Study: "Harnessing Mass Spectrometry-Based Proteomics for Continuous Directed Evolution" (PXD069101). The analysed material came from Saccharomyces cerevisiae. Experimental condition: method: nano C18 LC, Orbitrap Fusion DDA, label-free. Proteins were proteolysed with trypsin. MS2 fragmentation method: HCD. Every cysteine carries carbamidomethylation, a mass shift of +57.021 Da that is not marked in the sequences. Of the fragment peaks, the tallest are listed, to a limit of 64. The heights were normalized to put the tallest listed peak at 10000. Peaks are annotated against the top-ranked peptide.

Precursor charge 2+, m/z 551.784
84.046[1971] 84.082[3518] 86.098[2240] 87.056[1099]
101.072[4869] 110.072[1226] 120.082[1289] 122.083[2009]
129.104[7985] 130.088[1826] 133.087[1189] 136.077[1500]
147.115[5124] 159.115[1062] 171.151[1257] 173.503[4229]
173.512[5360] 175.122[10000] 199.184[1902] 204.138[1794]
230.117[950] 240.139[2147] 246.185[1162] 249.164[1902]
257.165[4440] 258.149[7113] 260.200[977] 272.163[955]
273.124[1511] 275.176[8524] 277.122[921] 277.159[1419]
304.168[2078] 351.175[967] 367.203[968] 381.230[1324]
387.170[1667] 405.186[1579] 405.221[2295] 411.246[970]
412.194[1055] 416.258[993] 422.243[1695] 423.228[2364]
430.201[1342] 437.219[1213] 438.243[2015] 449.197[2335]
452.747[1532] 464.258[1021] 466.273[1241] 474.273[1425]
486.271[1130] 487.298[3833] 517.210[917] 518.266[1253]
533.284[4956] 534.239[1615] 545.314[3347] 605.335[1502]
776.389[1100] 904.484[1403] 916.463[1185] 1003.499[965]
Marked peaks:
Imm-E-18 84.046
Imm-K-17 84.082
Imm-N 87.056
Imm-Q 101.072
y1-18 129.104
y1-17 130.088
y1 147.115
a2 159.115
y2-18 257.165
y2-17 258.149
y2 275.176
b4-18 412.194
b4 430.201
y4 474.273
y5 545.314
y8 916.463
y9 1003.499
Match: VSNEQAAQQK
Est. probability: 99%
Next best: none in contention
Mods: none | Calculated mass: 1101.5415 Da | Backbone bonds with an ion: 7 of 9 | Protein match: rRNA biogenesis protein RRP5 (RRP5, Q05022) | Protein positions: 677-686 | Order not fixed by the main ion series: N3-E4, A7-Q8